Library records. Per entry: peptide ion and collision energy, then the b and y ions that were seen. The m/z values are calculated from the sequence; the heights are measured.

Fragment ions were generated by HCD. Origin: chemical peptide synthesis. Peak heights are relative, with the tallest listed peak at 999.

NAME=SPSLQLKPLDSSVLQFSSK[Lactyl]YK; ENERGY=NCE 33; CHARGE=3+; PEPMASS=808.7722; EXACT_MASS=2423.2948
mass/charge  Intensity  label
147.113  313  y1
185.092  79  b2
272.124  242  b3
310.176  263  y2
385.208  170  b4
513.267  188  b5
626.351  94  b6
684.356  316  y5
754.446  999  b7
787.409  82  y13++
797.446  104  b15++
958.012  86  b18++
1139.602  184  b20++
1166.642  75  b11
1253.674  107  b12

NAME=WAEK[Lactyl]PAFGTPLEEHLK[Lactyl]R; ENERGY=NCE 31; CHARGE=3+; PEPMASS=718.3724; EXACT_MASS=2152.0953
mass/charge  Intensity  label
175.119  999  y1
258.124  864  b2
294.145  201  b4++
313.193  83  y4++
342.671  79  b5++
375.235  238  y2
378.190  47  b6++
387.166  619  b3
442.235  210  y6++
488.319  282  y3
498.777  79  y7++
547.304  468  y8++
597.828  154  y9++
625.378  207  y4
626.338  237  y10++
684.335  13  b5
699.872  145  y11++
735.391  580  y12++
754.421  172  y5
783.917  547  y13++
833.399  33  b14++
883.463  216  y6
883.975  10  y14++
948.497  242  y15++
959.462  114  b8
984.015  96  y16++
1060.510  35  b9
1093.600  959  y8
1157.563  50  b10
1194.648  107  y9
1251.669  498  y10
1398.738  93  y11
1566.828  95  y13

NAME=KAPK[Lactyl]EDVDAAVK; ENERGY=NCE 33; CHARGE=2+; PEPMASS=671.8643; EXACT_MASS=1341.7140
mass/charge  Intensity  label
147.113  346  y1
200.139  68  b2
246.181  98  y2
297.192  73  b3
388.255  117  y4
478.240  16  b8++
497.308  14  b4
503.282  25  y5
513.759  25  b9++
523.772  34  y9++
549.277  9  b10++
572.298  999  y10++
602.351  44  y6
607.817  103  y11++
626.351  8  b5
717.378  71  y7
741.378  13  b6
840.446  12  b7
846.420  130  y8
955.473  60  b8
1026.510  58  b9
1046.536  98  y9
1097.547  105  b10
1143.589  288  y10
1196.616  42  b11
1214.626  75  y11

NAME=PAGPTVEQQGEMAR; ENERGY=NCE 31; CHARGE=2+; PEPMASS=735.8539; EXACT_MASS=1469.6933
mass/charge  Intensity  label
169.097  401  b2
175.119  218  y1
226.119  405  b3
246.156  96  y2
323.171  41  b4
377.197  147  y3
410.193  30  y7++
424.219  82  b5
474.714  8  y8++
506.239  92  y4
523.287  99  b6
524.248  9  y9++
563.261  323  y5
574.772  14  y10++
623.298  346  y11++
651.809  219  y12++
687.328  50  y13++
691.319  257  y6
780.389  30  b8
819.378  409  y7
908.447  27  b9
948.420  999  y8
965.469  2  b10
1047.489  342  y9
1094.511  14  b11
1148.536  206  y10
1225.552  10  b12
1245.589  238  y11
1296.589  11  b13
1302.611  440  y12
1373.648  209  y13

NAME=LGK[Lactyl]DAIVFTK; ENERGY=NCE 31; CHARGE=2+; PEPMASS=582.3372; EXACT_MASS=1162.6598
mass/charge  Intensity  label
147.113  527  y1
171.113  353  b2
248.160  442  y2
279.150  4  b5++
371.229  460  b3
395.229  861  y3
458.761  11  b8++
486.256  185  b4
494.297  527  y4
497.284  372  y8++
525.795  77  y9++
557.293  182  b5
607.381  188  y5
670.377  63  b6
678.419  396  y6
769.445  37  b7
793.445  999  y7
916.514  5  b8
993.562  242  y8
1050.583  595  y9

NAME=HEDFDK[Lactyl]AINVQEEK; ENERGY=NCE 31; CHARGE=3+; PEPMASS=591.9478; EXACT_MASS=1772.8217
mass/charge  Intensity  label
147.113  656  y1
267.109  196  b2
276.155  425  y2
373.688  6  y6++
382.136  80  b3
405.198  276  y3
422.677  424  b6++
430.230  56  y7++
458.196  182  b7++
514.738  40  b8++
529.204  124  b4
533.257  273  y4
621.293  90  b10++
632.325  307  y5
644.231  299  b5
746.368  999  y6
814.365  11  b13++
844.347  567  b6
859.452  419  y7
915.384  691  b7
930.489  245  y8
1028.468  14  b8
1142.511  9  b9

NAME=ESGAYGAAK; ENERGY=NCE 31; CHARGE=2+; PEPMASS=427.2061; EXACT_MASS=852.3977
mass/charge  Intensity  label
147.113  343  y1
217.082  154  b2
218.150  358  y2
255.140  89  y5++
274.103  14  b3
289.187  138  y3
290.658  61  y6++
319.169  34  y7++
345.140  11  b4
346.208  833  y4
362.685  32  y8++
509.272  999  y5
565.225  6  b6
580.309  112  y6
636.262  9  b7
637.330  500  y7
724.362  87  y8

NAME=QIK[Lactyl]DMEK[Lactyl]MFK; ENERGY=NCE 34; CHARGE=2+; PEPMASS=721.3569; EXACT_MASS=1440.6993
mass/charge  Intensity  label
147.113  364  y1
242.150  131  b2
294.181  426  y2
425.222  179  y3
442.266  36  b3
600.786  85  y8++
625.338  343  y4
754.380  225  y5
817.376  55  b6
885.421  393  y6
1000.448  999  y7
1200.564  701  y8
1313.648  32  y9

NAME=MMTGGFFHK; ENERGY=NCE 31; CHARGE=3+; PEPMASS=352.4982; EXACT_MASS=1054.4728
mass/charge  Intensity  label
142.589  9  y2++
147.113  999  y1
216.124  63  y3++
263.088  119  b2
284.172  364  y2
289.658  50  y4++
318.169  77  y5++
346.679  198  y6++
364.136  3  b3
397.203  434  y7++
421.157  10  b4
431.240  219  y3
462.723  249  y8++
478.179  3  b5
578.309  87  y4
635.330  252  y5
692.352  677  y6
793.399  474  y7

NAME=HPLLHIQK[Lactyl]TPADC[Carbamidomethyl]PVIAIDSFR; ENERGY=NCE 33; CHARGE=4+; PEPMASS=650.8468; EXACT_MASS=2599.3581
mass/charge  Intensity  label
175.119  119  y1
235.119  77  b2
299.677  10  b5++
322.187  20  y2
380.889  51  b9+++
409.219  302  y3
411.229  14  y7++
413.240  105  b10+++
420.248  34  b7++
436.919  55  b11+++
461.287  34  b4
475.261  49  b12+++
509.290  38  y9++
520.306  109  b8++
524.246  198  y4
570.830  438  b9++
598.346  41  b5
619.356  33  b10++
637.330  367  y5
654.875  189  b11++
708.367  875  y6
711.430  40  b6
712.388  424  b12++
731.389  424  b19+++
821.452  999  y7
839.489  69  b7
920.520  124  y8
1017.573  207  y9
1039.605  90  b8
1140.652  229  b9
1423.769  48  b12

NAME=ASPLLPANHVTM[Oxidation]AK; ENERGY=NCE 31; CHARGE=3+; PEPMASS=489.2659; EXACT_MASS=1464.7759
mass/charge  Intensity  label
147.113  864  y1
159.076  302  b2
218.150  49  y2
351.684  72  y6++
365.185  38  y3
369.213  34  b4
408.705  134  y7++
451.248  21  b9++
466.233  201  y4
482.297  9  b5
492.750  999  y9++
549.292  482  y10++
565.301  96  y5
579.350  27  b6
605.834  106  y11++
650.387  14  b7
654.361  63  y12++
702.360  67  y6
816.403  31  y7
887.440  22  y8
984.493  237  y9
1097.577  41  y10

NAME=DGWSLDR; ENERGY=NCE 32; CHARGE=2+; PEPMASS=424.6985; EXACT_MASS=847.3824
mass/charge  Intensity  label
173.056  74  b2
175.119  366  y1
290.146  113  y2
338.674  29  y5++
359.135  46  b3
367.185  19  y6++
403.230  232  y3
446.167  9  b4
490.262  999  y4
676.341  136  y5
733.363  40  y6